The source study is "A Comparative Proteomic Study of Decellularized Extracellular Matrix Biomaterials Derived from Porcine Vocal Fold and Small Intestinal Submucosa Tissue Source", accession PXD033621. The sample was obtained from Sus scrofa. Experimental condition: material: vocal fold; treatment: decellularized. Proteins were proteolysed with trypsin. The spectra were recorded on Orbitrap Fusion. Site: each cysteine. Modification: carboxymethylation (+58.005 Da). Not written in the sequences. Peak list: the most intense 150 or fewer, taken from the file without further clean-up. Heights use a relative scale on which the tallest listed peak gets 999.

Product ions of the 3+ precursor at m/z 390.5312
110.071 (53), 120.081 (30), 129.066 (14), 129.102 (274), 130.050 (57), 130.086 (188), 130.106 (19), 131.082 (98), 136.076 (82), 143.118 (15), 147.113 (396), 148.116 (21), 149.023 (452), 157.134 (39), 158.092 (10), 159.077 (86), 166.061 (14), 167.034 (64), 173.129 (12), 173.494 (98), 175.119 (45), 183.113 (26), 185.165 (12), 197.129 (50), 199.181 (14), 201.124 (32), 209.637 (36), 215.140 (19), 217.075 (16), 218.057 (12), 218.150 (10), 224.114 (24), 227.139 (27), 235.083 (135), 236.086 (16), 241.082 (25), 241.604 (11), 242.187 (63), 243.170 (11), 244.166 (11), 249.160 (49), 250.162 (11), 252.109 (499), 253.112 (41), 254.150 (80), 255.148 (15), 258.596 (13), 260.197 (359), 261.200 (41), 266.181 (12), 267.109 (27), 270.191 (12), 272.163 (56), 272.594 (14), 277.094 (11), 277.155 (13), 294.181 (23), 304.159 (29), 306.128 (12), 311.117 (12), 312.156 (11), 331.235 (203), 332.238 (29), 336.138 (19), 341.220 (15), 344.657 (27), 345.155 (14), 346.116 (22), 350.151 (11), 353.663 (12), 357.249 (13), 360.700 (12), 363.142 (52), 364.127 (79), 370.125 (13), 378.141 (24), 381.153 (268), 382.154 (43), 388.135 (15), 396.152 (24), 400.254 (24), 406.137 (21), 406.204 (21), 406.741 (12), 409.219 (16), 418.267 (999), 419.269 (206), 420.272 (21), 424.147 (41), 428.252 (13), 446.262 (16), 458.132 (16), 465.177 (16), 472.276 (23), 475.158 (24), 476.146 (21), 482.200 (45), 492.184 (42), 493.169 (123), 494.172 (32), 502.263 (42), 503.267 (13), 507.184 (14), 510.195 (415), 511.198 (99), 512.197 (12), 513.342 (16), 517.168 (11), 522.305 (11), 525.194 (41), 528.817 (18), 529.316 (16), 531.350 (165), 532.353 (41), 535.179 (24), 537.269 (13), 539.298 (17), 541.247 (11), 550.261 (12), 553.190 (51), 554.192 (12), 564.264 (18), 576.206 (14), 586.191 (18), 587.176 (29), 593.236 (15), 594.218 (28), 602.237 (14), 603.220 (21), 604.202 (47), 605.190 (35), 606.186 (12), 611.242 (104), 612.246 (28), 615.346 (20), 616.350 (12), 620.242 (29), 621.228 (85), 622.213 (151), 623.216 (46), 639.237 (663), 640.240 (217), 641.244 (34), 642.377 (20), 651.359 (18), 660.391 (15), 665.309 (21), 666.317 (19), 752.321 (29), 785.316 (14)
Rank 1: NHEEEISALK
Match probability: 0.99
Chemical formula: C49H80N14O19 | Calculated mass: 1168.5724 Da | Precursor neutral mass: 1168.572 Da | Order not fixed by the main ion series: N1-H2
Assignments: 110.071: immonium H; 129.102: y1-H2O; 130.086: y1-NH3; 130.106: y1-H2O iso1; 131.082: internal SA-CO; 147.113: y1; 148.116: y1 iso1; 159.077: internal SA; 201.124: y4-NH3++; 209.637: y4++; 224.114: a2; 235.083: b2-NH3; 236.086: b2-NH3 iso1; 242.187: y2-H2O; 243.170: y2-NH3; 252.109: b2; 253.112: b2 iso1; 254.150: internal ISA-H2O; 260.197: y2; 261.200: y2 iso1; 266.181: y5++; 267.109: internal HE; 272.163: internal ISA; 311.117: b5-H2O++; 331.235: y3; 332.238: y3 iso1; 363.142: b3-H2O; 364.127: b3-NH3; 370.125: internal EEE-H2O; 378.141: internal HEE-H2O; 381.153: b3; 382.154: b3 iso1; 388.135: internal EEE; 396.152: internal HEE; 400.254: y4-H2O; 418.267: y4; 419.269: y4 iso1; 420.272: y4 iso2; 482.200: a4; 492.184: b4-H2O; 493.169: b4-NH3; 494.172: b4-NH3 iso1; 510.195: b4; 511.198: b4 iso1; 512.197: b4 iso2; 513.342: y5-H2O; 525.194: internal HEEE; 531.350: y5; 532.353: y5 iso1; 611.242: a5; 612.246: a5 iso1; 621.228: b5-H2O; 622.213: b5-NH3; 623.216: b5-NH3 iso1; 639.237: b5; 640.240: b5 iso1; 641.244: b5 iso2; 642.377: y6-H2O; 660.391: y6; 752.321: b6